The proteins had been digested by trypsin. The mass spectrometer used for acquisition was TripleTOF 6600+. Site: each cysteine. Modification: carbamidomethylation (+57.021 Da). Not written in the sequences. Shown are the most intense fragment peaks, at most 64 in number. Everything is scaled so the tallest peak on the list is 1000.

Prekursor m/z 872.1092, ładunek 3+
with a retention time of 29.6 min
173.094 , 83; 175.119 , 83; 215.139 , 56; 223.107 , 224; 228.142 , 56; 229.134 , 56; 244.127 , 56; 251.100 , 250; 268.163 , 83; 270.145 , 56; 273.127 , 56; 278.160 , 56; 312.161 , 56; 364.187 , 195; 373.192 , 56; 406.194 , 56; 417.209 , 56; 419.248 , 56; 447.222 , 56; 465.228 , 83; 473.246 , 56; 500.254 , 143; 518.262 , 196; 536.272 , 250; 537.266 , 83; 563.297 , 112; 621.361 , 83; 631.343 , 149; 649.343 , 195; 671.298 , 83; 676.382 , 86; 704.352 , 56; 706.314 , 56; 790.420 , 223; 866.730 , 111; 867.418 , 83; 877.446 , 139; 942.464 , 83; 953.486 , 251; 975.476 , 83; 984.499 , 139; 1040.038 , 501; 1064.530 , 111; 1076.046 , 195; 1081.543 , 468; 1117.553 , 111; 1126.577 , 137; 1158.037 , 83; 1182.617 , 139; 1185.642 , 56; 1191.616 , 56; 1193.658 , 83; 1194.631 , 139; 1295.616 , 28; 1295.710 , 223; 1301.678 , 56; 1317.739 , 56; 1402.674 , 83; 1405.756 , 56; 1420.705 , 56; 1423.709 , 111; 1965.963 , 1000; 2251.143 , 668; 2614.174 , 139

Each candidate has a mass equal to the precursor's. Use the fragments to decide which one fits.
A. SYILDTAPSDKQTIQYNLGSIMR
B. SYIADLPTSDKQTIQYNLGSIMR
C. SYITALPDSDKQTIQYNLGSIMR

C: SYITALPDSDKQTIQYNLGSIMR. Series b and y, matched ions: 15 for A, 15 for B and 20 for C.

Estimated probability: 99%
Interpreted peaks: 1965.963: y17, 2251.143: y20, 1040.038: y18²⁺, 1081.543: y9, 953.486: y8, 251.100: b2, 536.272: b5, 223.107: a2, 790.420: y7, 518.262: b5-H2O, 364.187: b3, 649.343: b6, 631.343: b6-H2O, 877.446: y15²⁺, 1182.617: y21²⁺, 1194.631: y10, 563.297: y5, 1064.530: y9-NH3, 1117.553: y20-NH3²⁺, 1423.709: y12, 676.382: y6, 173.094: internal TA, 175.119: y1, 465.228: b4, 621.361: a6, 671.298: internal PDSDKQ, 1402.674: b13-H2O, 215.139: internal IT, 419.248: y3, 447.222: b4-H2O, 1420.705: b13